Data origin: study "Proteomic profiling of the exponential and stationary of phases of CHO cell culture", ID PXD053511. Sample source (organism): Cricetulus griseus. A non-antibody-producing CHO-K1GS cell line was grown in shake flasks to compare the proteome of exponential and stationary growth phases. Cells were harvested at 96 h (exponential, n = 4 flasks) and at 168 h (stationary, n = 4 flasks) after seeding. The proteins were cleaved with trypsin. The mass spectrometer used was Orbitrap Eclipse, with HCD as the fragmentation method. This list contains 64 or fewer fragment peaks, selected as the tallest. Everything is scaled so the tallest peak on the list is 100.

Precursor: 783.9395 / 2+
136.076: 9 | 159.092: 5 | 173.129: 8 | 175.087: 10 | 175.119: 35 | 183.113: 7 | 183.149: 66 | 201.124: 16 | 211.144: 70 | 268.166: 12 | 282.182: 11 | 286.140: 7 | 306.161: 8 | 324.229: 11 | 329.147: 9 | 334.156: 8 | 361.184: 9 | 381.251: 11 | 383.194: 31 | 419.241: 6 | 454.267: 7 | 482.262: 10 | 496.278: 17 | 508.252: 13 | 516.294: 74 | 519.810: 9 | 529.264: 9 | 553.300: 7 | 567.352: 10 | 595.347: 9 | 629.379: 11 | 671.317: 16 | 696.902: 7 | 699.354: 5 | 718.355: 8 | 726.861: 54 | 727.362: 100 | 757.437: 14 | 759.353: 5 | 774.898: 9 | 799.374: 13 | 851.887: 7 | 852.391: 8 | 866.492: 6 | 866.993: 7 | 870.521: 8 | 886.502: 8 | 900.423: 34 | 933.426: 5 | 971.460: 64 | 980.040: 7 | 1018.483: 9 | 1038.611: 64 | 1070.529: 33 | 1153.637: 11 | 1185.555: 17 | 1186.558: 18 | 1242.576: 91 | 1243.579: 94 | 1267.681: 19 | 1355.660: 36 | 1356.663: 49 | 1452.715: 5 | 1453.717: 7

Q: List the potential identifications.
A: VTVNDPALQIPPFR
Chance of being right: 99%

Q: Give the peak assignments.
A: a2 173.129; y1 175.119; b2-H2O 183.113; b2 201.124; b3-H2O 282.182; internal-VND 329.147; y3 419.241; y4 516.294; y9(2+) 519.810; b5 529.264; y5 629.379; y6 757.437; y7 870.521; y9 1038.611; y10 1153.637; y11 1267.681
Likely interfering peptide: LPIGDVATQYFADR, 2+, precursor 783.40. Ions: b2 211.144; b3 324.229; y3 361.184; b4 381.251; b5 496.278; y4 508.252; b6 595.347; y5 671.317; y6 799.374; y7 900.423; y8 971.460; y9 1070.529; y10 1185.555; y11 1242.576; y12 1355.660; y13 1452.715